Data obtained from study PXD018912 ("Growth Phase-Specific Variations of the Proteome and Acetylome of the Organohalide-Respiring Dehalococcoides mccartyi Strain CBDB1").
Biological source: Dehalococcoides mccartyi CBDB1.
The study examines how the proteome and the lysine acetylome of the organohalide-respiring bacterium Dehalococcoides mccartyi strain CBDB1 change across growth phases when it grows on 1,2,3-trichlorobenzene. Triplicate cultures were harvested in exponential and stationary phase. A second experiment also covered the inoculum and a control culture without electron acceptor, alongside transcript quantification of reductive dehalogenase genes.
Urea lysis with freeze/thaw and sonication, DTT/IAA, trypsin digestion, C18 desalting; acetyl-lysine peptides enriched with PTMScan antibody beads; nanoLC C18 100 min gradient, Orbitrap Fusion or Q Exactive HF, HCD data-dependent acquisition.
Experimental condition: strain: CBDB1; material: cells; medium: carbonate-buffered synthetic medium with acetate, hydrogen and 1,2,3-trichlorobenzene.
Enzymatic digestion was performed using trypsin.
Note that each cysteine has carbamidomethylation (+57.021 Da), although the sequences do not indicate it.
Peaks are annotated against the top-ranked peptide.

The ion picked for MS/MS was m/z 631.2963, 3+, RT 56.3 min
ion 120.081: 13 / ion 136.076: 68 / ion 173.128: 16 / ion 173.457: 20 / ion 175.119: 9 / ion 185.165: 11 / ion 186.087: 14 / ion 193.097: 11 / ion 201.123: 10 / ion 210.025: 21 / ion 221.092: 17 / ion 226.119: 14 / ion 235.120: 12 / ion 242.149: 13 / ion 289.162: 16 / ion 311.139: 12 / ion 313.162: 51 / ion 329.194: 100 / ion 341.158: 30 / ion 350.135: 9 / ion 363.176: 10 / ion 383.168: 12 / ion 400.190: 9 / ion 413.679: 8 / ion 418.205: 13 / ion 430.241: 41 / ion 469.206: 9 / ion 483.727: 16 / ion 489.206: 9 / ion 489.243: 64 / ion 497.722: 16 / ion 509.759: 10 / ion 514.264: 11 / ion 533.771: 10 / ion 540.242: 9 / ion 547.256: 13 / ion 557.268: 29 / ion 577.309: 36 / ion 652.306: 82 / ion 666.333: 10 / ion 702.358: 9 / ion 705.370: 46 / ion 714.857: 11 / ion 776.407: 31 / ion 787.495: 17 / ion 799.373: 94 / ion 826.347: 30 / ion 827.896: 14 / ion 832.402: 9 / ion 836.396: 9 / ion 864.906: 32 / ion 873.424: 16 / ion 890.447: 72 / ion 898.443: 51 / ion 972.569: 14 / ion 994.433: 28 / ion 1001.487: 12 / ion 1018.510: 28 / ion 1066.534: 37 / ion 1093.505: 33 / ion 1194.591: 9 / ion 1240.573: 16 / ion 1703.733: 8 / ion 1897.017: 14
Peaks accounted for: 175.12 [y1+ +R], 289.16 [y2+ +N], 418.21 [y3+ +E], 489.24 [y4+ +A], 652.31 [y5+ +Y], 799.37 [y6+ +F], 400.19 [y6++], 898.44 [y7+ +V], 1066.53 [y9+ +PA], 533.77 [y9++], 1194.59 [y10+ +Q], 666.33 [y11++ +H], 714.86 [y12++ +P], 836.40 [y14++ +EN], 864.91 [y15++ +G], 221.09 [b2+ +YG], 350.14 [b3+ +E], 826.35 [b7+], 413.68 [b7++], 994.43 [b9+ +PA], 497.72 [b9++], 1093.51 [b10+ +V], 547.26 [b10++], 1240.57 [b11+ +F], 489.21 [b9-NH3++], 193.10 [a2+], 226.12 [int(QP)], 235.12 [int(PH)], 311.14 [int(FY)], 363.18 [int(PHQ)], 120.08 [F immonium], 136.08 [Y immonium]
Suggested sequence: YGENPHQPAVFYAENR (near certain, 99%)
Modifications: none
Precursor error: +1.1 ppm
Explained intensity: 51%
Bonds covered: 14 of 15
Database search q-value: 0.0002
Order taken from the database: P8-A9